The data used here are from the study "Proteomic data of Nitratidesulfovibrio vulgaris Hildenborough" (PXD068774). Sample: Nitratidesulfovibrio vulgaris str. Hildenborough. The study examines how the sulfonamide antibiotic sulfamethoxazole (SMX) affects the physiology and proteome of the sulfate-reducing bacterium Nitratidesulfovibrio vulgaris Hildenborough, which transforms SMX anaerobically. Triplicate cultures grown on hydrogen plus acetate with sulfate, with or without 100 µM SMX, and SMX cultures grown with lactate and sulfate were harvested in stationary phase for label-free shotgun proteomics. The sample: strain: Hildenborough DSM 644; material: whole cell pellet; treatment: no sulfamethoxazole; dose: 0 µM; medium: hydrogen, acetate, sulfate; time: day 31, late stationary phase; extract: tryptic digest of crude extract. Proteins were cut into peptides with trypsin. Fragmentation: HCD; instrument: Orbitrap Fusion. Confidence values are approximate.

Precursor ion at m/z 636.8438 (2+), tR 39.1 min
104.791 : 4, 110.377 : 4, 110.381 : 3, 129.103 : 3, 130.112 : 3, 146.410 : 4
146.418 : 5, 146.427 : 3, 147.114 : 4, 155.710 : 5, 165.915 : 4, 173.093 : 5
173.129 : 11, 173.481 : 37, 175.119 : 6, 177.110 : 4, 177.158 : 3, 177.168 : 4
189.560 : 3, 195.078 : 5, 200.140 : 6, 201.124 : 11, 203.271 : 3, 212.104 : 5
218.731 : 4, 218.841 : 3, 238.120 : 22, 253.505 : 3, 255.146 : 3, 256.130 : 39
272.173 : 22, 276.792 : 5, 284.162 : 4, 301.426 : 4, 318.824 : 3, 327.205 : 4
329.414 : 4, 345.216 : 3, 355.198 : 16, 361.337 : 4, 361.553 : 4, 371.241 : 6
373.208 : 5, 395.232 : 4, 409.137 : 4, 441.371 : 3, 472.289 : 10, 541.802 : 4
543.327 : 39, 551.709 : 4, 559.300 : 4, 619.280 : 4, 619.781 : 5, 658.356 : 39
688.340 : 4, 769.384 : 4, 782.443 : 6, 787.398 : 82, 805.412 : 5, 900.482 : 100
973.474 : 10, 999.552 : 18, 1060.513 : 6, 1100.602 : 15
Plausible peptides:
- ATTVLEDATVPR (confident)
Modifications: none | Explained intensity: 65% | Observed mass: 1271.673 Da
Peak assignments: 173.093 (b2); 173.129 (int. TV-CO); 175.119 (y1); 201.124 (int. TV); 255.146 (y2-NH3); 256.130 (b3-H2O); 272.173 (y2); 345.216 (a4); 355.198 (b4-H2O); 371.241 (y3); 373.208 (b4); 472.289 (y4); 541.802 (y10-H2O 2+); 543.327 (y5); 658.356 (y6); 769.384 (y7-H2O); 787.398 (y7); 900.482 (y8); 999.552 (y9); 1100.602 (y10)